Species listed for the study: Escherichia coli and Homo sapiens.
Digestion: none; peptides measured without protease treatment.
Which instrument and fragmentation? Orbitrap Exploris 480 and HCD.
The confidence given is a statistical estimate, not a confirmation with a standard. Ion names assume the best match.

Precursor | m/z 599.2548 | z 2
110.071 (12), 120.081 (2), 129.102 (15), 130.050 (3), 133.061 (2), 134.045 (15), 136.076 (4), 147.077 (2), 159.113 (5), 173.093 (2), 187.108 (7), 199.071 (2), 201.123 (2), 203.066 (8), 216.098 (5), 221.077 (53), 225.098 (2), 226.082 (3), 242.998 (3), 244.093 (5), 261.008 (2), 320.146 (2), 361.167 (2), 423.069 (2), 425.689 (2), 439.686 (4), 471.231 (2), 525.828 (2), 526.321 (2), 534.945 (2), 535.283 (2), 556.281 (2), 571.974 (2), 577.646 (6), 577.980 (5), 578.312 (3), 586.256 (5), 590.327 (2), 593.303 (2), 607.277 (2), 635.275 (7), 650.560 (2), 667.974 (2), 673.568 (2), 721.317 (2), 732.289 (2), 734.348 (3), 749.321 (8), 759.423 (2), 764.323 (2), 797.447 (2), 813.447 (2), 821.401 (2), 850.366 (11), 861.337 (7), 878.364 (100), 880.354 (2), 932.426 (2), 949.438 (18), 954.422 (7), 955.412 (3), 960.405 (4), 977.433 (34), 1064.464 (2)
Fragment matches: 134.045 = y1; 221.077 = y2; 320.146 = y3; 954.422 = y8; 244.093 = b2; 471.231 = b4; 586.256 = b5; 749.321 = b6; 878.364 = b7; 439.686 = b7 2+; 977.433 = b8; 1064.464 = b9; 203.066 = y2-H2O; 226.082 = b2-H2O; 732.289 = b6-NH3; 861.337 = b7-NH3; 960.405 = b8-NH3; 216.098 = a2; 850.366 = a7; 949.438 = a8; 159.113 = internal VS-CO; 187.108 = internal VS; 136.076 = immonium Y
Candidate peptides:
1. NEARDYEVSD (99%)
Formula: C48H72N14O22
Monoisotopic mass: 1196.4946 Da
Precursor error: +0.4 ppm
Matched intensity: 72%
Cleavages seen: 7 of 9
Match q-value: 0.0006
Source protein: Kinetochore protein Spc25 (SPC25, Q9HBM1)
Protein positions: 177-186
Protein's organism: Homo sapiens